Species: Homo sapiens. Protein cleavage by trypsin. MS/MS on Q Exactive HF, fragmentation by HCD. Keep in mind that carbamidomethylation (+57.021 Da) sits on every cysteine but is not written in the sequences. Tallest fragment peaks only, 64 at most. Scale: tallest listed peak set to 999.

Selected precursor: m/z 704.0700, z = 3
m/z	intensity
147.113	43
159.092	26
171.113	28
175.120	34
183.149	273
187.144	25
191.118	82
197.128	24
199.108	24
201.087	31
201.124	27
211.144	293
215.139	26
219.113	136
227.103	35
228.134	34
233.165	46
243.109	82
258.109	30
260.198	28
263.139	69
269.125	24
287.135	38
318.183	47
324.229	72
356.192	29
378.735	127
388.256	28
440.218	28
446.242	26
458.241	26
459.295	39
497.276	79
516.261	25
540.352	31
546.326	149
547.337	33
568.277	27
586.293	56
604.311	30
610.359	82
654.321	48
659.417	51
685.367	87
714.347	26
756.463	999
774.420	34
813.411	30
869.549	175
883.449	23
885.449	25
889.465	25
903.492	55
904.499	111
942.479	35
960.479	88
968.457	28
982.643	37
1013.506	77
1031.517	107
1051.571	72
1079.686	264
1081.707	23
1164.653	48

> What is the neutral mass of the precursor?
Neutral mass: 2109.188 Da; formula: (m/z − 1.00728) × 3.

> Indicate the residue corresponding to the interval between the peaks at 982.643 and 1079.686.
The gap equals 97.043 and corresponds to proline (P), which has a residue mass of 97.053.

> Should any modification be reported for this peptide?
Modifications to report: none.

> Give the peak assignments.
147.113 [y1], 260.198 [y2], 388.256 [y3], 459.295 [y4], 546.326 [y5], 659.417 [y6], 756.463 [y7], 378.735 [y7++], 869.549 [y8], 982.643 [y9], 1079.686 [y10], 540.352 [y10++], 219.113 [b2], 318.183 [b3], 446.242 [b4], 604.311 [b6], 774.420 [b8], 960.479 [b10], 1031.517 [b11], 586.293 [b6-H2O], 685.367 [b7-H2O], 885.449 [b9-H2O], 942.479 [b10-H2O], 1013.506 [b11-H2O], 191.118 [a2], 171.113 [int. VA], 183.149 [int. PI-CO], 201.087 [int. AE], 201.124 [int. TV], 211.144 [int. PI], 228.134 [int. VQ], 258.109 [int. AEG], 269.125 [int. QGT-H2O], 287.135 [int. QGT], 324.229 [int. PII], 497.276 [int. PISAQ], 610.359 [int. PISAQL]

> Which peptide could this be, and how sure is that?
AFVQGTVAEGAPIIPISAQLK (high, 99%)

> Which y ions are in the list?
y1, y2, y3, y4, y5, y6, y7, y8, y9 and y10.

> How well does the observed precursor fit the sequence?
The calculated m/z equals 704.0684; accordingly, the error equals +2.3 ppm.

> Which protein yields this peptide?
Eukaryotic translation initiation factor 2 subunit 3B (EIF2S3B, Q2VIR3), residues 209 to 229; number of other genes with the same peptide: 1.